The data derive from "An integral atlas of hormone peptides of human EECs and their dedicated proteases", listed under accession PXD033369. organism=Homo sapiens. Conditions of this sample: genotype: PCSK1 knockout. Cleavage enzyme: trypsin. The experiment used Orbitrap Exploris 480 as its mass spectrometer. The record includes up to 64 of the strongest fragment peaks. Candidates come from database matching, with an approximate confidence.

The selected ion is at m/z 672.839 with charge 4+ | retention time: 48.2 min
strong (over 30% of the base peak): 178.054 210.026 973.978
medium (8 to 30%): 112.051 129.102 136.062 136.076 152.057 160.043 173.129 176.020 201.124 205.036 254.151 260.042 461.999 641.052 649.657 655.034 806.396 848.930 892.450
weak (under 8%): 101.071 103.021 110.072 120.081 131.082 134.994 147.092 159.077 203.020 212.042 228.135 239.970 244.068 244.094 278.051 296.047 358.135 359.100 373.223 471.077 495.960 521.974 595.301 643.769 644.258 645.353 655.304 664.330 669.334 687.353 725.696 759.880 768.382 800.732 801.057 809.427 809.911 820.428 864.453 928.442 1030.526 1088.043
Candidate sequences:
  ASLNGADIYSGC[Carbamidomethyl]C[Carbamidomethyl]TLKIEYAKPTR | 0.90
PTMs: carbamidomethylation on C12 and carbamidomethylation on C13 | Chemical formula: C115H186N32O38S2 | Calculated mass: 2687.3047 Da | Backbone bonds with an ion: 11 of 23 | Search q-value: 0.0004 | From protein: Heterogeneous nuclear ribonucleoprotein L (HNRNPL, P14866) | Residues: 249-272 | Protein's organism: Homo sapiens | Neutral mass: 2687.327 Da | Stretches of unproven order: A1-S2, G5-A6, C12-I17, E18-K21, P22-R24
Assignments:
131.082  a2
136.076  Y immonium
159.077  b2
244.094  internal GAD
254.151  b3-H2O
358.135  internal NGAD
373.223  y3
595.301  y15+++
649.657  y16+++
687.353  y17+++
725.696  y18+++
768.382  y20+++
806.396  y21+++
820.428  y13++
848.930  y14++
864.453  y7
892.450  y15++
973.978  y16++
1030.526  y17++
1088.043  y18++